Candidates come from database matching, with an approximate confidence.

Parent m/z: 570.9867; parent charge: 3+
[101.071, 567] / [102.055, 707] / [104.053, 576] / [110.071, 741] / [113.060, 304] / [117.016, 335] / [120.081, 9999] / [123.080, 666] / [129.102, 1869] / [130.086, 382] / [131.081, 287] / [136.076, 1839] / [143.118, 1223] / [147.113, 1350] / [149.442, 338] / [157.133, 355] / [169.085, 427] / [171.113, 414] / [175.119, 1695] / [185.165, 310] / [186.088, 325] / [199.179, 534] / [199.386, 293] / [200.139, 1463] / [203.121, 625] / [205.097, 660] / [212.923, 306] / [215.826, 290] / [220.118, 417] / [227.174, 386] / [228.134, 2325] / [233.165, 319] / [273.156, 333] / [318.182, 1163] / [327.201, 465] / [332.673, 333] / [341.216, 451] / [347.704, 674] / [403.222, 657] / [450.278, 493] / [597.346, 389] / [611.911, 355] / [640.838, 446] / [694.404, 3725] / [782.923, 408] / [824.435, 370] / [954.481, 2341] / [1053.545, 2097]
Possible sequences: {"FGLLNIVMEPFFKR": "confident"}
Modified residues: none
Elemental formula: C83H127N19O18S
From protein: Dihydroxyacetone phosphate acyltransferase (GNPAT, O15228)
Location: 257-270
Matched peaks: imm(E) at 102.06 | imm(M) at 104.05 | imm(F) at 120.08 | int GL-CO at 143.12 | int GL at 171.11 | y1 at 175.12 | int LL-CO at 199.18 | int LN-CO at 200.14 | b2 at 205.10 | int LL at 227.17 | int LN at 228.13 | b3 at 318.18 | int NIV at 327.20 | int LLN at 341.22 | y5^2+ at 347.70 | y6-H2O^2+ at 403.22 | y3 at 450.28 | y4 at 597.35 | y10^2+ at 640.84 | y5 at 694.40 | y7 at 954.48 | y8 at 1053.55

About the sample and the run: The sample analysed here came from Homo sapiens. Sample conditions: strain: primary erythroid progenitor (CFU-E) cells; material: whole cell lysate; clinical group: healthy donor; treatment: unstimulated, growth factor deprived; method: label-free LC-MS/MS, Q Exactive. Protease: trypsin. Fragmentation by HCD.